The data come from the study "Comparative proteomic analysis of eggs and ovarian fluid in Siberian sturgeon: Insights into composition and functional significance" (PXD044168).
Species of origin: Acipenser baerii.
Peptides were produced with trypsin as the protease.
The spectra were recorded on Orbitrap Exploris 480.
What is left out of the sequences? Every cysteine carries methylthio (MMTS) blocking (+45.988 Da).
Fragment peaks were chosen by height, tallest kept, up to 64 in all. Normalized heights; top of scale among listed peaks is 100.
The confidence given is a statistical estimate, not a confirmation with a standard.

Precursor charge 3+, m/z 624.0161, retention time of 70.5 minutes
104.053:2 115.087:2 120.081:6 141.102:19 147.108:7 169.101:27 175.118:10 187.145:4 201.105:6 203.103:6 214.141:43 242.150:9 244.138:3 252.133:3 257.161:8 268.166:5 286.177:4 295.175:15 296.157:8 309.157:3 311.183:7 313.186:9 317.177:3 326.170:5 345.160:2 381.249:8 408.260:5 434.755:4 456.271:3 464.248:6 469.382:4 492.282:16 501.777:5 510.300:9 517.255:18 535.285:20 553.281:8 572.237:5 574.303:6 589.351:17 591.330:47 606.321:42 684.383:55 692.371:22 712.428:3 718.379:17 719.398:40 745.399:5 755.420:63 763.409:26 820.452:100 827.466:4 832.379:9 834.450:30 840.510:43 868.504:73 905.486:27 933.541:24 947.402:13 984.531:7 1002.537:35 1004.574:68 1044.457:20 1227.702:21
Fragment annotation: 120.08 = imm. F, 175.12 = y1, 434.76 = b7^2, 456.27 = b3, 501.78 = y10^2, 574.30 = y5-NH3, 591.33 = y5, 684.38 = b5, 692.37 = y6, 745.40 = y7-H2O, 755.42 = b6, 763.41 = y7, 834.45 = y8, 840.51 = a7, 868.50 = b7, 905.49 = y9, 984.53 = y10-H2O, 1002.54 = y10
Proposed peptide: RWILDALPAAATPTAFR
Assignment confidence: 99%
Other contenders: -
Modified residues: none | Molecular formula: C87H136N24O22 | Error: +0.2 ppm | Order not shown by the fragments: R1-I3, L4-D5, P13-F16
Probably co-isolated: QIAITLAATSTR/2 at m/z 623.36, with 242.15 = b2, 313.19 = b3, 464.25 = y4, 535.29 = y5, 606.32 = y6, 820.45 = y8, 933.54 = y9, 1004.57 = y10